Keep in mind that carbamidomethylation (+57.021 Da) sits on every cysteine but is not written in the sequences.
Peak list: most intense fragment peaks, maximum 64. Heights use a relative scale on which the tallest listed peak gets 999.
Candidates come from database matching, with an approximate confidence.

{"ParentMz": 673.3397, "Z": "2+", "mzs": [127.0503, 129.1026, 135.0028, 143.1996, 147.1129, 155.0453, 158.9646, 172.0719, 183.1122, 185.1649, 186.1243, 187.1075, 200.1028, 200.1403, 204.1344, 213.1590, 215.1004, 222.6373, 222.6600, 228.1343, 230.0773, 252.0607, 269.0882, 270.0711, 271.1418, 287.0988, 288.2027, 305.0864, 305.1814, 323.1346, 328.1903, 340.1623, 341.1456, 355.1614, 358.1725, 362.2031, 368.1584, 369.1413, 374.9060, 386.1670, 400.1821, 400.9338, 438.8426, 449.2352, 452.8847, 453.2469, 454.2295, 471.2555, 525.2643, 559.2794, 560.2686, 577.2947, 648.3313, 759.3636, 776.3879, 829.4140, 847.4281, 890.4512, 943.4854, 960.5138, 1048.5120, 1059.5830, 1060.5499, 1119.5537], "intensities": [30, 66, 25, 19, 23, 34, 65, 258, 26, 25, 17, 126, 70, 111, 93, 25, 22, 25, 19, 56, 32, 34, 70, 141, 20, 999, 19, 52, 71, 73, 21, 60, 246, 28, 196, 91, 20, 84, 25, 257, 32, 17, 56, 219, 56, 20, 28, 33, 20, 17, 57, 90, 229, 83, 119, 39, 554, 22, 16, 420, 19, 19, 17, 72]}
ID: GNDVIAQAQSGTGK
Confidence: very strong
PTMs: none; Molecular formula: C54H92N18O22; Matched intensity: 77%; Bond coverage: 12 of 13; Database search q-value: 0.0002; Source protein: ATP-dependent RNA helicase eIF4A (BJF96_g2161, A0A2J8CBQ1); Position in protein: 61-74; Taxon: Verticillium dahliae; Stretches of unproven order: G1-N2
Annotation: 147.1129 = y1+, 204.1344 = y2+, 305.1814 = y3+, 362.2031 = y4+, 449.2352 = y5+, 577.2947 = y6+, 648.3313 = y7+, 776.3879 = y8+, 847.4281 = y9+, 960.5138 = y10+, 1059.5830 = y11+, 172.0719 = b2+, 287.0988 = b3+, 386.1670 = b4+, 129.1026 = y1-H2O+, 186.1243 = y2-H2O+, 187.1075 = y2-NH3+, 559.2794 = y6-H2O+, 560.2686 = y6-NH3+, 759.3636 = y8-NH3+, 829.4140 = y9-H2O+, 943.4854 = y10-NH3+, 155.0453 = b2-NH3+, 269.0882 = b3-H2O+, 270.0711 = b3-NH3+, 368.1584 = b4-H2O+, 369.1413 = b4-NH3+, 358.1725 = a4+, 185.1649 = int. VI-CO, 200.1028 = int. AQ, 213.1590 = int. VI, 230.0773 = int. ND, 271.1418 = int. AQA

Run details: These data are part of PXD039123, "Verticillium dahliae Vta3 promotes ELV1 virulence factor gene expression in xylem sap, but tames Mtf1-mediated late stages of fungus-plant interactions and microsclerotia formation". The sample is from Verticillium dahliae JR2. Mycelium grown 5 days in potato dextrose medium; protein extraction, GFP-Trap agarose pull-down, chloroform-methanol extraction, trypsin digest with RapiGest, StageTip cleanup; nanoLC-MS/MS on Q Exactive HF (HCD), MaxQuant/Perseus label-free analysis. Recorded for this sample: strain: JR2; material: mycelium; medium: potato dextrose medium; time: 5 days growth; extract: GFP-Trap pull-down eluate. Peptides were generated by digestion with trypsin. MS instrument: Q Exactive HF. These are deconvoluted peaks, so an ion of higher charge, the precursor included, can appear at its 1+ m/z.